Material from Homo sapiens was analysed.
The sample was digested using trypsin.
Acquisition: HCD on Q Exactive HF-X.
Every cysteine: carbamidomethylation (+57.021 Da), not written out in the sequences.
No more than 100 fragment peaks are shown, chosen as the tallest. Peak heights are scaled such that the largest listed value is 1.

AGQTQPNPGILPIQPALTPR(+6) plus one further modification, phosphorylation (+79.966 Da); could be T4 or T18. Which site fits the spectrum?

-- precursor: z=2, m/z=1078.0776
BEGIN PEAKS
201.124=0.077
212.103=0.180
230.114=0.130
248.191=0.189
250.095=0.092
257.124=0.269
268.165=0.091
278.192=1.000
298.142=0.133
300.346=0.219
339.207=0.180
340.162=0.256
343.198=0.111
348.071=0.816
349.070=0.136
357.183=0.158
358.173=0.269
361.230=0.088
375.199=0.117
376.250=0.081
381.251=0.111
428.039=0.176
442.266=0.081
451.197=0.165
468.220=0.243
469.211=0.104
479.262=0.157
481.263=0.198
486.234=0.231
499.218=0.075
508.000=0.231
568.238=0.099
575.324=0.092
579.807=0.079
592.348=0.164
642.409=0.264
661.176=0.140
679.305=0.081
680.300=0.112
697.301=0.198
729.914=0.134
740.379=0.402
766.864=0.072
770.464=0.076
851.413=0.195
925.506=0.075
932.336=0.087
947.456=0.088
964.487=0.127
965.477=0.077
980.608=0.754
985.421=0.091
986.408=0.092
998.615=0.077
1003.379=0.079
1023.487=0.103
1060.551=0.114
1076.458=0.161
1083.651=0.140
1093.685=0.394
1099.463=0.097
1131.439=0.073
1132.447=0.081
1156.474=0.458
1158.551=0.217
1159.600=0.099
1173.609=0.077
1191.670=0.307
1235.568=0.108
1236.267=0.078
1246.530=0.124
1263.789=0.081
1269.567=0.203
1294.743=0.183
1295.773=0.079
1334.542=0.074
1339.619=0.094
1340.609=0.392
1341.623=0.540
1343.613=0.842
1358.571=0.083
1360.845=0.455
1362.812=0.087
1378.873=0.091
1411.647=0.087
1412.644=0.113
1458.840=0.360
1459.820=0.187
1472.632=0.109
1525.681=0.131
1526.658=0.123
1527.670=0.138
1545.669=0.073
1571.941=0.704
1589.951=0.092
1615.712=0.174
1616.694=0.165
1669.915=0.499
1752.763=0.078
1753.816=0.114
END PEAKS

Modification at T18 explains y_6 at 740.379, y_13 at 1458.840 and y_15 at 1669.915; modification at T4 does not. The site is T18, that is, AGQTQPNPGILPIQPALT(ph)PR(+6).

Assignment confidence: 99%
Matched peaks: 278.192 = y_2 +PR(+6), 740.379 = y_6, 1191.670 = y_10, 1458.840 = y_13 +PGI, 729.914 = y_13(2+), 1669.915 = y_15 +PN, 257.124 = b_3 +AGQ, 358.173 = b_4 +T, 486.234 = b_5 +Q, 851.413 = b_9, 964.487 = b_10 +I, 361.230 = y_3-H3PO4, 642.409 = y_6-H3PO4, 770.464 = y_7-H3PO4, 980.608 = y_9-H3PO4, 1093.685 = y_10-H3PO4, 1263.789 = y_12-H3PO4, 1360.845 = y_13-H3PO4, 1571.941 = y_15-H3PO4, 340.162 = b_4-H2O, 468.220 = b_5-H2O, 469.211 = b_5-NH3, 679.305 = b_7-H2O, 680.300 = b_7-NH3, 947.456 = b_10-NH3, 1060.551 = b_11-NH3, 212.103 = int. PN, 230.114 = int. QT, 268.165 = int. PGI, 381.251 = int. PGIL, 479.262 = int. PNPGI, 592.348 = int. PNPGIL